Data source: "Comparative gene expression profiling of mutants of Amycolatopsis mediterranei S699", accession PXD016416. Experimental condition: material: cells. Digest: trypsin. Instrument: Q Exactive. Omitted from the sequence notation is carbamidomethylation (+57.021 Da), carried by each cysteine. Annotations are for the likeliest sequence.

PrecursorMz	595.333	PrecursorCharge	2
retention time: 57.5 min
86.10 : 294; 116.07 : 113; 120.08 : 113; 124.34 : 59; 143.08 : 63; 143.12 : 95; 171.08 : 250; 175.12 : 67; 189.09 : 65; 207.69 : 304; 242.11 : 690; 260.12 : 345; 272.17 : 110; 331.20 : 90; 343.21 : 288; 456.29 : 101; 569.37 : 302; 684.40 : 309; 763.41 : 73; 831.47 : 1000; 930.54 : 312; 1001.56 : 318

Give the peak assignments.
| m/z | ion |
|---|---|
| 175.12 | y1 |
| 272.17 | y2 |
| 343.21 | y3 |
| 456.29 | y4 |
| 569.37 | y5 |
| 684.40 | y6 |
| 831.47 | y7 |
| 930.54 | y8 |
| 1001.56 | y9 |
| 189.09 | b2 |
| 260.12 | b3 |
| 171.08 | b2-H2O |
| 242.11 | b3-H2O |
| 86.10 | L/I immonium |
| 120.08 | F immonium |

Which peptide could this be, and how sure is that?
STAVFDLLAPR - near certain, 99%

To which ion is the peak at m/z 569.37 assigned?
m/z 569.37 is y5: the last 5 residues (LLAPR), charge 1+.